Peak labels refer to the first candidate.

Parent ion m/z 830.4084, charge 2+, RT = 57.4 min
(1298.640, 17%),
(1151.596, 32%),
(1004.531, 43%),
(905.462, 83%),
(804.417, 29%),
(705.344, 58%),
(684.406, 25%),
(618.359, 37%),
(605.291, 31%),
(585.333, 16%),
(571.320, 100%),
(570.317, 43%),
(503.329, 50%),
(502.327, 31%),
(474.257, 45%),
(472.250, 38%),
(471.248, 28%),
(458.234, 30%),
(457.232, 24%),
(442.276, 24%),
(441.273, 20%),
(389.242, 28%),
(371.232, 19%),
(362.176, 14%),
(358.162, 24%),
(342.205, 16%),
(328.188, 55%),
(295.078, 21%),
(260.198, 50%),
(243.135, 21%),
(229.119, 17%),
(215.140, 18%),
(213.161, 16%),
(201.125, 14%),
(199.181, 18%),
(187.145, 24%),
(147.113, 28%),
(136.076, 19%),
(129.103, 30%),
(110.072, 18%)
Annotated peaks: 129.103 -> y1-H2O+ | 147.113 -> y1+ | 187.145 -> a2+ | 215.140 -> b2+ | 362.176 -> b3+ | 457.232 -> y4-NH3+ | 474.257 -> y4+ | 705.344 -> y7+ | 804.417 -> y8+ | 905.462 -> y9+ | 1004.531 -> y10+ | 1151.596 -> y11+ | 1298.640 -> y12+
Possible identities:
1. TLM(+15.99)M(+15.99)FVTVSGSPTEK | very high
Mods: oxidation on M3 and oxidation on M4; Elemental formula: C71H118N16O25S2; Calculated mass: 1658.7895 Da; Explained intensity: 36%; Organism: Homo sapiens; Precursor neutral mass: 1658.802 Da; Stretches of unproven order: T1-L2, S9-S11, P12-E14

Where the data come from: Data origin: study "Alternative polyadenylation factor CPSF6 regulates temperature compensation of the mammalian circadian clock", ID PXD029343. Sample from Homo sapiens. Sample conditions: strain: U-2 OS; material: cells. Digested with trypsin. Acquisition: HCD on Q Exactive HF.